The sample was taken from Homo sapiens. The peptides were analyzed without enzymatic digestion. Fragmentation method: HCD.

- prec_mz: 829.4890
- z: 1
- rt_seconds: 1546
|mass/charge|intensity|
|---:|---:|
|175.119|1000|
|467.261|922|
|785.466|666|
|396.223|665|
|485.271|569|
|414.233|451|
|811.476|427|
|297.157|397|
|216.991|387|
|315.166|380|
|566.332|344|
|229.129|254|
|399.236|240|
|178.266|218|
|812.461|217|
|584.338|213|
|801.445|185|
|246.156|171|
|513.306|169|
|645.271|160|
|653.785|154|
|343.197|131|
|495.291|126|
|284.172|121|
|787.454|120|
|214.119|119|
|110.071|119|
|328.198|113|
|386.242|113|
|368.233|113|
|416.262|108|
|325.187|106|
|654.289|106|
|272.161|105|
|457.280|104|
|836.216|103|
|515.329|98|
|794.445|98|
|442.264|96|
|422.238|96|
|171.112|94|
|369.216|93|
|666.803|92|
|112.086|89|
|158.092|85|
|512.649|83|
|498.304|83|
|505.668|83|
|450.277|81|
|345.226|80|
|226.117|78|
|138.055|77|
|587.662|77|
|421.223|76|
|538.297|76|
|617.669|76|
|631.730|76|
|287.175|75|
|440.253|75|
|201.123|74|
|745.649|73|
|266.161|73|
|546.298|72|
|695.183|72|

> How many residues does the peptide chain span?
Its length is 9 residues.

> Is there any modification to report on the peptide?
Modifications to report: none.

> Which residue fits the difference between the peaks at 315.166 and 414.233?
The match is valine (V): gap 99.067, residue mass 99.068.

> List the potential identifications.
AAATVAVAR
Confidence: 0.99
Close rivals: none found

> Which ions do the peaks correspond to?
112.09 = Imm-R-NH3; 171.11 = internal-VA; 175.12 = y1; 201.12 = internal-TV; 214.12 = b3; 246.16 = y2; 272.16 = internal-ATV; 297.16 = b4-H2O; 315.17 = b4; 343.20 = internal-AATV; 345.23 = y3; 386.24 = a5; 396.22 = b5-H2O; 399.24 = y4-NH3; 414.23 = b5; 416.26 = y4; 457.28 = a6; 467.26 = b6-H2O; 485.27 = b6; 498.30 = y5-NH3; 515.33 = y5; 566.33 = b7-H2O; 584.34 = b7; 811.48 = parent-H2O; 812.46 = parent-NH3